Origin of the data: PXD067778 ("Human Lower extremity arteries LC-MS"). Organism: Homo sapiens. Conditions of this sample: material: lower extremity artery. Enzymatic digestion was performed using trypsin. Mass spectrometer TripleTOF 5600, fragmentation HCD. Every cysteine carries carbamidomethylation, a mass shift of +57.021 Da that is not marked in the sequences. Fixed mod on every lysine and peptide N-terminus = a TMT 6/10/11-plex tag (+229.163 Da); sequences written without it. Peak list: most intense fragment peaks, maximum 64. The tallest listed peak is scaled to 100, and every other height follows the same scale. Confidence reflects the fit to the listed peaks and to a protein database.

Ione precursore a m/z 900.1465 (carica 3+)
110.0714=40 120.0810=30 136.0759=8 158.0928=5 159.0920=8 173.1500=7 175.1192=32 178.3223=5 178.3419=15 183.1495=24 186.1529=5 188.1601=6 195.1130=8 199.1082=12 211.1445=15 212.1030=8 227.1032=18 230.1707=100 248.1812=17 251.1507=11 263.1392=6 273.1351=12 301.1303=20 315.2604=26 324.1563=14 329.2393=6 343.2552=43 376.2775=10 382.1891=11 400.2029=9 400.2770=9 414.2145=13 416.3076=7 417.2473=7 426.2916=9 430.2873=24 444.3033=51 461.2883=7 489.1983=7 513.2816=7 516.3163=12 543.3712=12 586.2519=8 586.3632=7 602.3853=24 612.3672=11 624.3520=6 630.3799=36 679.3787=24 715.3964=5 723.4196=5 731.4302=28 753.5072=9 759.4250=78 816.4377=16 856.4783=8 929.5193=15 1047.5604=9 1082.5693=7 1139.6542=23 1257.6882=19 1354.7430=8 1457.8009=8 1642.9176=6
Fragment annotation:
| m/z | ion |
|---|---|
| 175.1192 | y1+ +R |
| 417.2473 | y3+ +LE |
| 516.3163 | y4+ +V |
| 679.3787 | y5+ +Y |
| 816.4377 | y6+ +H |
| 929.5193 | y7+ +L |
| 1139.6542 | y9+ +PI |
| 1354.7430 | y12+ +GGT |
| 343.2552 | b1+ +L |
| 444.3033 | b2+ +T |
| 630.3799 | b3+ +W |
| 759.4250 | b4+ +E |
| 856.4783 | b5+ +P |
| 1082.5693 | b7+ +PE |
| 158.0928 | y1-NH3+ |
| 426.2916 | b2-H2O+ |
| 612.3672 | b3-H2O+ |
| 315.2604 | a1+ |
| 416.3076 | a2+ |
| 602.3853 | a3+ |
| 731.4302 | a4+ |
| 183.1495 | PI-CO internal |
| 195.1130 | PP internal |
| 199.1082 | TP internal |
| 211.1445 | PI internal |
| 227.1032 | EP internal |
| 251.1507 | LH internal |
| 263.1392 | YV internal |
| 273.1351 | HY-CO internal |
| 301.1303 | HY internal |
| 324.1563 | EPP internal |
| 414.2145 | LHY internal |
| 461.2883 | PILH internal |
| 489.1983 | PEFD internal |
| 513.2816 | LHYV internal |
| 586.2519 | PPEFD internal |
| 624.3520 | PILHY internal |
| 723.4196 | PILHYV internal |
| 110.0714 | immonium H |
| 120.0810 | immonium F |
| 136.0759 | immonium Y |
| 159.0920 | immonium W |
| 230.1707 | tag ion |
Best candidate: LTWEPPEFDGGTPILHYVLER, confident
Modifications: only the fixed ones; Formula: C124[13C]4H189N28[15N]O35; Share of listed intensity explained: 80%; Bond coverage: 14 of 20; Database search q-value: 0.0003; Source protein: Titin (TTN, Q8WZ42); Location: 15425-15445; Protein's organism: Homo sapiens; Order not shown by the fragments: P6-E7, F8-D9, G10-T12, P13-I14, L19-E20